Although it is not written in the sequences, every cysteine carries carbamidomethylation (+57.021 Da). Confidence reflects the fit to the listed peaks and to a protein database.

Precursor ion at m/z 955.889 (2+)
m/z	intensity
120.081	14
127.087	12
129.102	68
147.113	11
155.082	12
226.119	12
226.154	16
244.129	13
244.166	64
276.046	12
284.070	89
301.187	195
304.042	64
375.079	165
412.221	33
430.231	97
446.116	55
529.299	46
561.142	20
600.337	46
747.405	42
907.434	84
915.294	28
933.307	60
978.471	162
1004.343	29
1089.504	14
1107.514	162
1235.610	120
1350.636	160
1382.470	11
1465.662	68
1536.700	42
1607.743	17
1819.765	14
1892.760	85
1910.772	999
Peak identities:
907.434	y9
978.471	y10 +A
244.129	b3 +TAA
933.307	b9
1004.343	b10 +A
155.082	b2-H2O
226.119	b3-H2O
915.294	b9-H2O
1910.772	prec
Putative peptide: TAANDDDDDAGQHVHTGAT, low, 60%

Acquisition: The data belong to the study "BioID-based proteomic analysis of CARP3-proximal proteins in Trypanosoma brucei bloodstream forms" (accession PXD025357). Species of origin: Trypanosoma brucei. Sample details: material: cells; time: bloodstream form. The digesting enzyme was trypsin. Instrument: Q Exactive. Fragment peaks have been charge-reduced to 1+ wherever their charge could be determined.